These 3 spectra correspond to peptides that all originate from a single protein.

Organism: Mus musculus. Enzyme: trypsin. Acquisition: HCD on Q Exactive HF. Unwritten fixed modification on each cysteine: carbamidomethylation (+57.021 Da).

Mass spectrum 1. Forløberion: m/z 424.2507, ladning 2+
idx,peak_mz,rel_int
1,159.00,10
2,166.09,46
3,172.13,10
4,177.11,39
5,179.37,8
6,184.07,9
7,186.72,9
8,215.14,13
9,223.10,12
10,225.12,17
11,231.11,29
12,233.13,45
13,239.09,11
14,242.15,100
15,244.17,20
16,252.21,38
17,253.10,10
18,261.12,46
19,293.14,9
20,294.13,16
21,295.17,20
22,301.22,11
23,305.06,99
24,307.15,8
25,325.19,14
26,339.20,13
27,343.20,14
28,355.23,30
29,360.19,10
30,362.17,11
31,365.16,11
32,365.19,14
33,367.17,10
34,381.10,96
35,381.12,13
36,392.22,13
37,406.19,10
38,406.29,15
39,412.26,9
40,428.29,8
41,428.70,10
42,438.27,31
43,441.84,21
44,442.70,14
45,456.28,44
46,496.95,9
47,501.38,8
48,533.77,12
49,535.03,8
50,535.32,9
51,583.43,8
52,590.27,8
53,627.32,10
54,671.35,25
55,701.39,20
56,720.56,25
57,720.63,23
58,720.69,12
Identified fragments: 295.17 y(2), 392.22 y(3), 242.15 b(2), 355.23 b(3), 456.28 b(4), 225.12 b(2)-NH3, 438.27 b(4)-H2O, 535.32 b(5)-H2O, 428.29 a(4), 325.19 int QLT-H2O, 343.20 int QLT, 362.17 int TPY
Top hit: LQLTPYI
Confidence in the match: 85%
Competing matches: something unlisted [15%]

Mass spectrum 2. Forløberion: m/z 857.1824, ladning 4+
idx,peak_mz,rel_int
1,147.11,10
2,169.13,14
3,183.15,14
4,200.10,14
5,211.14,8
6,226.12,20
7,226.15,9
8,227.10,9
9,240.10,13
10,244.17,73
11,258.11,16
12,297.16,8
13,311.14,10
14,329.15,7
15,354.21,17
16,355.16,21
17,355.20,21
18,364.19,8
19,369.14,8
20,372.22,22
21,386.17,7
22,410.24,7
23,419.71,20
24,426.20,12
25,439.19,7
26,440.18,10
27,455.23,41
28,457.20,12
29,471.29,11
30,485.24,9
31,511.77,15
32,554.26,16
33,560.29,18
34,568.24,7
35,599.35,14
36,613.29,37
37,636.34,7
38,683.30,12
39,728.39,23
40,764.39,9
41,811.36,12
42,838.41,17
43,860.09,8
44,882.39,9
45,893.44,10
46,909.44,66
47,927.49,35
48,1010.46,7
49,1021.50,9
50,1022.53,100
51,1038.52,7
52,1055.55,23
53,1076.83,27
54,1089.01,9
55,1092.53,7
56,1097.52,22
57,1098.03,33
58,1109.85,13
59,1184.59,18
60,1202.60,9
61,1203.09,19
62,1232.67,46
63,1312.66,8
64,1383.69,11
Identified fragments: 147.11 y(1), 244.17 y(2), 372.22 y(3), 471.29 y(4), 599.35 y(5), 728.39 y(6), 927.49 y(8), 1055.55 y(9), 1184.59 y(10), 1312.66 y(11), 1383.69 y(12), 1097.52 y(19) 2+, 1202.60 y(21) 2+, 485.24 b(5), 613.29 b(6), 838.41 b(8), 419.71 b(8) 2+, 909.44 b(9), 455.23 b(9) 2+, 1022.53 b(10), 511.77 b(10) 2+, 560.29 b(11) 2+, 1232.67 b(12), 226.15 y(2)-H2O, 354.21 y(3)-H2O, 355.20 y(3)-NH3, 1038.52 y(9)-NH3, 1089.01 y(19)-NH3 2+, 183.15 int LP-CO, 200.10 int QA, 211.14 int LP, 226.12 int QP, 227.10 int PE, 240.10 int EQ-H2O, 258.11 int EQ, 297.16 int PQA, 311.14 int EQA-H2O, 329.15 int EQA, 355.16 int PEQ, 386.17 int QEQ, 410.24 int PQAL, 426.20 int PEQA, 457.20 int EQAQ, 554.26 int PEQAQ, 636.34 int PLPEQA, 683.30 int PEQAQE, 1098.03 y(19) 2+ 13C, 1203.09 y(21) 2+ 13C
Top hit: KGSPDQPQALPLPEQAQEQAQEQAQEQVQPK
Confidence in the match: 99%

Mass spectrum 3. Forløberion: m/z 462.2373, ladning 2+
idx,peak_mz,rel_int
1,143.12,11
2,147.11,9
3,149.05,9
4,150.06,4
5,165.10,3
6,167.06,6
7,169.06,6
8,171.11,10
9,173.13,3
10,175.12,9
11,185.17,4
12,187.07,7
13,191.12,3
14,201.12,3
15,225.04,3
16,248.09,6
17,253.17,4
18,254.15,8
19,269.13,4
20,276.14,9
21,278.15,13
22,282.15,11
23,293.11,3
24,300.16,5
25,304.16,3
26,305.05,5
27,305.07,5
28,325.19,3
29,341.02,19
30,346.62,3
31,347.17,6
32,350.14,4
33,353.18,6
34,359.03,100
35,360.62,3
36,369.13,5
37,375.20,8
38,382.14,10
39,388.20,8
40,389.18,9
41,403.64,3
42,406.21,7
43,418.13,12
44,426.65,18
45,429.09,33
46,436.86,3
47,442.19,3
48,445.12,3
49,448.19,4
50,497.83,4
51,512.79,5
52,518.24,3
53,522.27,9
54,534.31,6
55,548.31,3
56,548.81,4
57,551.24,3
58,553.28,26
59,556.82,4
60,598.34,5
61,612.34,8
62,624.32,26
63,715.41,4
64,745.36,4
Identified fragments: 147.11 y(1), 278.15 y(2), 406.21 y(3), 553.28 y(4), 624.32 y(5), 187.07 b(2), 300.16 b(3), 388.20 y(3)-H2O, 389.18 y(3)-NH3, 169.06 b(2)-H2O, 282.15 b(3)-H2O, 353.18 b(4)-H2O, 347.17 int AFQ
Top hit: EGLAFQMK
Confidence in the match: 99%

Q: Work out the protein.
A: Apolipoprotein A-IV (Apoa4, P06728).

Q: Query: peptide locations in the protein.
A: LQLTPYI (155-161), EGLAFQMK (239-246), KGSPDQPQALPLPEQAQEQAQEQAQEQVQPK (361-391).

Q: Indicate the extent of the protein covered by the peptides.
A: The coverage comes to 46 of 395 residues, or 12%.